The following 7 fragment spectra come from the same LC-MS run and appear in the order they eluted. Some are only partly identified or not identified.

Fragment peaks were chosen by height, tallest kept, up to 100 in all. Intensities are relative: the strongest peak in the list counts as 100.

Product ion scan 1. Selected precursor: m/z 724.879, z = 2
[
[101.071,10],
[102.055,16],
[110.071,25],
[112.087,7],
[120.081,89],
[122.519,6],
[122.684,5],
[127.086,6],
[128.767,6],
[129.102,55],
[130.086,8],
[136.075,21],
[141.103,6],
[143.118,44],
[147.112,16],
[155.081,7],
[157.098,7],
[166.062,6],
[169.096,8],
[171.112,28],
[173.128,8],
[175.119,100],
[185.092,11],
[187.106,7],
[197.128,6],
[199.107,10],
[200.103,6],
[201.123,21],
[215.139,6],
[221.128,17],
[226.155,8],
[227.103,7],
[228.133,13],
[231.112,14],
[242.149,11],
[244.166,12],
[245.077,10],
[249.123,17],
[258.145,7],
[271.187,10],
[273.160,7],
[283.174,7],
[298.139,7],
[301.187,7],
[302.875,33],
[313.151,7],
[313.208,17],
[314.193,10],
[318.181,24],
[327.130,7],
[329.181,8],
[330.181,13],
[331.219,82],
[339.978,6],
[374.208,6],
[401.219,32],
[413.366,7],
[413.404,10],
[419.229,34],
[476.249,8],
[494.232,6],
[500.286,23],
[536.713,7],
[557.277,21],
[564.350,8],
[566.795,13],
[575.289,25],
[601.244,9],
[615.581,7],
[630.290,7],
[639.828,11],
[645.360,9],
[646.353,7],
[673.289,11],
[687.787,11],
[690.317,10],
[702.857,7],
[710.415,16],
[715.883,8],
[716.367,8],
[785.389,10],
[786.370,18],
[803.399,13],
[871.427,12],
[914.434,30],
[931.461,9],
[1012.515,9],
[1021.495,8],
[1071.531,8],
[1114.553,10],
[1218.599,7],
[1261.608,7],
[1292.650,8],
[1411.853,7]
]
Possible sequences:
* GIFTVQIDEDRR (confident)
Calculated mass: 1447.7419 Da | Protein match: Laminin subunit alpha-2 (Lama2, Q60675) | Location: 2629-2640 | Neutral mass: 1447.743 Da
Fragment assignments: [(175.119, "y(1)"), (331.219, "y(2)"), (575.289, "y(4)"), (690.317, "y(5)"), (803.399, "y(6)"), (931.461, "y(7)"), (639.828, "y(10)²⁺"), (171.112, "b(2)"), (318.181, "b(3)"), (419.229, "b(4)"), (646.353, "b(6)"), (313.208, "y(2)-H2O"), (314.193, "y(2)-NH3"), (557.277, "y(4)-H2O"), (673.289, "y(5)-NH3"), (785.389, "y(6)-H2O"), (786.370, "y(6)-NH3"), (914.434, "y(7)-NH3"), (1012.515, "y(8)-H2O"), (1114.553, "y(9)-NH3"), (1261.608, "y(10)-NH3"), (401.219, "b(4)-H2O"), (500.286, "b(5)-H2O"), (143.118, "a(2)"), (716.367, "prec-NH3²⁺"), (173.128, "internal-TV-CO"), (201.123, "internal-TV"), (221.128, "internal-FT-CO"), (228.133, "internal-VQ"), (231.112, "internal-FT-H2O"), (242.149, "internal-QI"), (245.077, "internal-DE"), (249.123, "internal-FT"), (329.181, "internal-TVQ"), (476.249, "internal-FTVQ"), (101.071, "imm Q"), (102.055, "imm E"), (112.087, "imm R-NH3"), (120.081, "imm F")]

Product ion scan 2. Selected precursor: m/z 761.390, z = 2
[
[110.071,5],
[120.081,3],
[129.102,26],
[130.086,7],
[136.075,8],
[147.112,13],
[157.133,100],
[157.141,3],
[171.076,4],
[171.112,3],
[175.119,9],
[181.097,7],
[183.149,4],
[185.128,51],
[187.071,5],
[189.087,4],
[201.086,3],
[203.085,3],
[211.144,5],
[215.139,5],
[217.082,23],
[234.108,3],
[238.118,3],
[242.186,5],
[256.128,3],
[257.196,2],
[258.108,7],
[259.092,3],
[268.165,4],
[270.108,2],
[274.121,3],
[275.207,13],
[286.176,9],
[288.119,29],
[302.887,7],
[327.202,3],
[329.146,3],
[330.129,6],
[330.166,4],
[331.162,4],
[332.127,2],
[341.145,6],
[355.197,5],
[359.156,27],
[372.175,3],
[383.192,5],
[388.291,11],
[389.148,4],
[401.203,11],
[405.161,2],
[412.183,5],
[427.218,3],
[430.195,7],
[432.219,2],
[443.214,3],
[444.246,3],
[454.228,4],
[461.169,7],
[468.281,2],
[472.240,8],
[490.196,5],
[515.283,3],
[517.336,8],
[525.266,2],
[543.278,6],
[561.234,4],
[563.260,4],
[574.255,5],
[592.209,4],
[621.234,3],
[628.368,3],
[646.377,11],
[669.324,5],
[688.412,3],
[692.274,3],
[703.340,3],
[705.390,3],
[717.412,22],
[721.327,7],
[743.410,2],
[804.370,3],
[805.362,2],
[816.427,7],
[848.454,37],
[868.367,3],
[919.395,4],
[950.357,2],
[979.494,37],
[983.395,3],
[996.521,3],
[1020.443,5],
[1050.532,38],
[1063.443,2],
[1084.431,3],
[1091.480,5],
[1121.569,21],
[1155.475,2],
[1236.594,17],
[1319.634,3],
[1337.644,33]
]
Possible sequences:
* AITDAAMMAEELKK (confident)
Calculated mass: 1520.7579 Da | Neutral mass: 1520.765 Da
Fragment assignments: [(147.112, "y(1)"), (275.207, "y(2)"), (388.291, "y(3)"), (517.336, "y(4)"), (646.377, "y(5)"), (717.412, "y(6)"), (848.454, "y(7)"), (979.494, "y(8)"), (1050.532, "y(9)"), (1121.569, "y(10)"), (1236.594, "y(11)"), (1337.644, "y(12)"), (669.324, "y(12)²⁺"), (185.128, "b(2)"), (286.176, "b(3)"), (401.203, "b(4)"), (472.240, "b(5)"), (543.278, "b(6)"), (805.362, "b(8)"), (129.102, "y(1)-H2O"), (130.086, "y(1)-NH3"), (257.196, "y(2)-H2O"), (628.368, "y(5)-H2O"), (1319.634, "y(12)-H2O"), (268.165, "b(3)-H2O"), (383.192, "b(4)-H2O"), (454.228, "b(5)-H2O"), (525.266, "b(6)-H2O"), (157.133, "a(2)"), (444.246, "a(5)"), (515.283, "a(6)"), (187.071, "internal-DA"), (189.087, "internal-TD-CO"), (201.086, "internal-AE"), (203.085, "internal-AM"), (215.139, "internal-IT"), (217.082, "internal-TD"), (242.186, "internal-LK"), (258.108, "internal-DAA"), (259.092, "internal-EE"), (270.108, "internal-TDA-H2O"), (274.121, "internal-AAM"), (288.119, "internal-TDA"), (330.129, "internal-AEE"), (330.166, "internal-ITD"), (332.127, "internal-MAE"), (359.156, "internal-TDAA"), (372.175, "internal-EEL"), (389.148, "internal-DAAM"), (405.161, "internal-AAMM"), (443.214, "internal-AEEL"), (461.169, "internal-MAEE")]
Further peaks fit a co-eluting peptide: IPSAVGYQPTLATDM(+15.99)GTMQER, charge 3, m/z 761.37; its peaks: y(1) 175.119, b(2) 211.144, y(3) 432.219, b(5) 468.281, y(4) 563.260, y(6) 721.327, b(8) 816.427, y(7) 868.367, y(8) 983.395, y(10) 1155.475

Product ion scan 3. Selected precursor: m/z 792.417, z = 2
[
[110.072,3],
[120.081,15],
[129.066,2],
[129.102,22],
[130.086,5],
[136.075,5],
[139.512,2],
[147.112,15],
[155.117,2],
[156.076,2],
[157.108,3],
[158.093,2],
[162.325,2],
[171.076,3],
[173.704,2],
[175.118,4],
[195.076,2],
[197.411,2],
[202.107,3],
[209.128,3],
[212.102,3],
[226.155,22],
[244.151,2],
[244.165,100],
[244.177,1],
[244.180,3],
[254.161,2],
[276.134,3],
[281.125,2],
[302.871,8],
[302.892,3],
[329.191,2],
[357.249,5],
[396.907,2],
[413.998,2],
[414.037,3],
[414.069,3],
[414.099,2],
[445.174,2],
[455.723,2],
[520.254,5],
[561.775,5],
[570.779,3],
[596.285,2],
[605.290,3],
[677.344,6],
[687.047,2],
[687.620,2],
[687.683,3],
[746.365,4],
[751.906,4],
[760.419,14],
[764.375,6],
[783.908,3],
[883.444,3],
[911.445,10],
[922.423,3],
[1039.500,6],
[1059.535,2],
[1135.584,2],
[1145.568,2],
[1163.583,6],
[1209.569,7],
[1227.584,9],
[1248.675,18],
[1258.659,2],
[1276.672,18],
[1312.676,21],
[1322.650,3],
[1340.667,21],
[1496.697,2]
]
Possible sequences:
* RPM(+15.99)LYSFQTSLPK (confident)
Calculated mass: 1582.8177 Da | Protein match: Carnitine O-palmitoyltransferase 1, muscle isoform (Cpt1b, Q924X2) | Location: 163-175 | Neutral mass: 1582.819 Da
Fragment assignments: [(147.112, "y(1)"), (244.165, "y(2)"), (357.249, "y(3)"), (254.161, "b(2)"), (677.344, "b(5)"), (764.375, "b(6)"), (911.445, "b(7)"), (1039.500, "b(8)"), (520.254, "b(8)²⁺"), (570.779, "b(9)²⁺"), (1227.584, "b(10)"), (1340.667, "b(11)"), (129.102, "y(1)-H2O"), (130.086, "y(1)-NH3"), (226.155, "y(2)-H2O"), (746.365, "b(6)-H2O"), (561.775, "b(9)-H2O²⁺"), (1163.583, "b(10)-CH4SO"), (1209.569, "b(10)-H2O"), (605.290, "b(10)-H2O²⁺"), (1276.672, "b(11)-CH4SO"), (1322.650, "b(11)-H2O"), (883.444, "a(7)"), (1312.676, "a(11)"), (760.419, "prec-CH4SO²⁺"), (783.908, "prec-NH3²⁺"), (276.134, "internal-FQ"), (120.081, "imm F"), (136.075, "imm Y")]

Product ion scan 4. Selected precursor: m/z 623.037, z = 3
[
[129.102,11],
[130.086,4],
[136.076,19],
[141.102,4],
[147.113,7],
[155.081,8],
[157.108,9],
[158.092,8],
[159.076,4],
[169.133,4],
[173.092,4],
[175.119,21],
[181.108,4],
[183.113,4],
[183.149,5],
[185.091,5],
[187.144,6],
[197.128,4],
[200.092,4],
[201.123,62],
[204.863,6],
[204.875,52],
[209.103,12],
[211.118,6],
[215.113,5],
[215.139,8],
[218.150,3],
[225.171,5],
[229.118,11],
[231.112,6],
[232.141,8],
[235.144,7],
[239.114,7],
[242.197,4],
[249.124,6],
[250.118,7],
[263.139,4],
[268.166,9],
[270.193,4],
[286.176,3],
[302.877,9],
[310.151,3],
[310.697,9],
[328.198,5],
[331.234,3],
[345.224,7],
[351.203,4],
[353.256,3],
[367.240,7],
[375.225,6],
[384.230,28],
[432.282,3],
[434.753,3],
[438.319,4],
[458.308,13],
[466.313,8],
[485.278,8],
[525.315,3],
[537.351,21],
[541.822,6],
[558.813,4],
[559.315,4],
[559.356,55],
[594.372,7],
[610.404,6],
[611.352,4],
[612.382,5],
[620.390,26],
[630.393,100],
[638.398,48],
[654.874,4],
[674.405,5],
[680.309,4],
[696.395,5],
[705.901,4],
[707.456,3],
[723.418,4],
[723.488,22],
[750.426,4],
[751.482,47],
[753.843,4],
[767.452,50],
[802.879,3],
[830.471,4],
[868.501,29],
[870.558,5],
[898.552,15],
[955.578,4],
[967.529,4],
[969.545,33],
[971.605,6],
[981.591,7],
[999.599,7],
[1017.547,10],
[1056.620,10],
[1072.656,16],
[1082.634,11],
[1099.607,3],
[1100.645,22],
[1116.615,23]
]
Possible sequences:
* RLPVATIFTTHATLLGR (confident)
Calculated mass: 1866.0840 Da | Protein match: Glycogen [starch] synthase, muscle (Gys1, Q9Z1E4) | Location: 195-211 | Neutral mass: 1866.089 Da
Fragment assignments: [(175.119, "y(1)"), (232.141, "y(2)"), (345.224, "y(3)"), (458.308, "y(4)"), (559.356, "y(5)"), (630.393, "y(6)"), (767.452, "y(7)"), (384.230, "y(7)²⁺"), (868.501, "y(8)"), (434.753, "y(8)²⁺"), (969.545, "y(9)"), (485.278, "y(9)²⁺"), (1116.615, "y(10)"), (558.813, "y(10)²⁺"), (270.193, "b(2)"), (466.313, "b(4)"), (537.351, "b(5)"), (638.398, "b(6)"), (751.482, "b(7)"), (898.552, "b(8)"), (999.599, "b(9)"), (1100.645, "b(10)"), (654.874, "b(12)²⁺"), (157.108, "y(1)-H2O"), (158.092, "y(1)-NH3"), (215.113, "y(2)-NH3"), (328.198, "y(3)-NH3"), (612.382, "y(6)-H2O"), (750.426, "y(7)-NH3"), (375.225, "y(7)-H2O²⁺"), (620.390, "b(6)-H2O"), (310.697, "b(6)-H2O²⁺"), (981.591, "b(9)-H2O"), (1082.634, "b(10)-H2O"), (541.822, "b(10)-H2O²⁺"), (696.395, "b(13)-H2O²⁺"), (242.197, "a(2)"), (438.319, "a(4)"), (610.404, "a(6)"), (723.488, "a(7)"), (870.558, "a(8)"), (971.605, "a(9)"), (1072.656, "a(10)"), (155.081, "internal-AT-H2O"), (169.133, "internal-PV-CO"), (173.092, "internal-AT"), (181.108, "internal-HA-CO"), (187.144, "internal-TI-CO"), (197.128, "internal-PV"), (209.103, "internal-HA"), (211.118, "internal-TH-CO"), (215.139, "internal-TI"), (231.112, "internal-FT-H2O"), (239.114, "internal-TH"), (249.124, "internal-FT"), (268.166, "internal-PVA"), (286.176, "internal-ATI"), (310.151, "internal-THA"), (559.315, "y(10)²⁺ M+1")]
Further peaks fit a co-eluting peptide: DIDDLELTLAK, charge 2, m/z 623.33; its peaks: y(1) 147.113, y(2) 218.150, b(2) 229.118, y(3) 331.234, y(4) 432.282, y(6) 674.405, y(9) 1017.547

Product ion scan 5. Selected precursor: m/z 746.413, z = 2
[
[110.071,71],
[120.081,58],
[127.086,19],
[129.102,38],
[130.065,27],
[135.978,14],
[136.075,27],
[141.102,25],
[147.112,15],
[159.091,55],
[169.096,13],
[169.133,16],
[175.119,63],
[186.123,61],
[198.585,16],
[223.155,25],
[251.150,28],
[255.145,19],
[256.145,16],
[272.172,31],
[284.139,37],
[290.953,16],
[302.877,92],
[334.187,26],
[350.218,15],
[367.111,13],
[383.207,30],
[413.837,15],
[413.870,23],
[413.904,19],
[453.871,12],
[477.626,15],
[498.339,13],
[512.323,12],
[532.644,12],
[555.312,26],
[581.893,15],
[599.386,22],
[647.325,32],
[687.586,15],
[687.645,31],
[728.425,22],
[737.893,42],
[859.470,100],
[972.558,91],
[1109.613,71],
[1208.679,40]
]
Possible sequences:
* WPVHLMETLLPR (confident)
Calculated mass: 1490.8068 Da | Protein match: Glycogen phosphorylase, muscle form (Pygm, Q9WUB3) | Location: 388-399 | Neutral mass: 1490.811 Da
Fragment assignments: [(175.119, "y(1)"), (272.172, "y(2)"), (498.339, "y(4)"), (599.386, "y(5)"), (728.425, "y(6)"), (859.470, "y(7)"), (972.558, "y(8)"), (1109.613, "y(9)"), (555.312, "y(9)²⁺"), (1208.679, "y(10)"), (284.139, "b(2)"), (383.207, "b(3)"), (255.145, "y(2)-NH3"), (256.145, "a(2)"), (737.893, "prec-NH3²⁺"), (223.155, "internal-HL-CO"), (251.150, "internal-HL"), (334.187, "internal-PVH"), (350.218, "internal-VHL"), (110.071, "imm H"), (159.091, "imm W")]

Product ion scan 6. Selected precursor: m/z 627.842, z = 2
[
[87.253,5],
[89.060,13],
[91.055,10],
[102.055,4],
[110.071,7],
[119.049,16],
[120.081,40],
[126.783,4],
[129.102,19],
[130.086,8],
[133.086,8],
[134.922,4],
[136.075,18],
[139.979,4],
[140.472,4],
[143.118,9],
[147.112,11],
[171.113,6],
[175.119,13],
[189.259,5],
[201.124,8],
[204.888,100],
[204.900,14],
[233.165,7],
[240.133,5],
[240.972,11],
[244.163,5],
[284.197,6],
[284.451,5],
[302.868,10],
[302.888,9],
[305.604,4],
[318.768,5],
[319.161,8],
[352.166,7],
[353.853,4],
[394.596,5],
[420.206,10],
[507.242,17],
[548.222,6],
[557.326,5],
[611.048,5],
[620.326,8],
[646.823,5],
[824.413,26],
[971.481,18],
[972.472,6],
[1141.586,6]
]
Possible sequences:
* LGIFGFLSTGDK (confident)
Calculated mass: 1253.6656 Da | Neutral mass: 1253.669 Da
Fragment assignments: [(147.112, "y(1)"), (319.161, "y(3)"), (420.206, "y(4)"), (507.242, "y(5)"), (620.326, "y(6)"), (824.413, "y(8)"), (971.481, "y(9)"), (1141.586, "y(11)"), (171.113, "b(2)"), (284.197, "b(3)"), (129.102, "y(1)-H2O"), (130.086, "y(1)-NH3"), (143.118, "a(2)"), (352.166, "internal-FGF"), (120.081, "imm F")]

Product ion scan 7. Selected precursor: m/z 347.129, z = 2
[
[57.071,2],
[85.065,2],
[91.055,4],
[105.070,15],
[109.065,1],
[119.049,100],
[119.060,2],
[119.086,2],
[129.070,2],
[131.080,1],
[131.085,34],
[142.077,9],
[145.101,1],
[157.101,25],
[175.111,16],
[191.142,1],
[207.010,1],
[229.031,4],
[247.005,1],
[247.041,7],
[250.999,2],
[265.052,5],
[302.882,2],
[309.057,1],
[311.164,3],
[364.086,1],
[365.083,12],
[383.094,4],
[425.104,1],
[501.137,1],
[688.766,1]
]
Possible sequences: unassigned
Neutral mass: 692.243 Da

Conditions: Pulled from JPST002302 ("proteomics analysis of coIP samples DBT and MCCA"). In terms of species, the sample is from Mus musculus. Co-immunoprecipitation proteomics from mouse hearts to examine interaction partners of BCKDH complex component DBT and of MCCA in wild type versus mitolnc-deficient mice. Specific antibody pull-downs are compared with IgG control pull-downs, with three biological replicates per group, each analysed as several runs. Conditions of this sample: genotype: wild type; treatment: IgG control pull-down. Protease: trypsin. For these measurements the instrument was Q Exactive and fragmentation was done by HCD.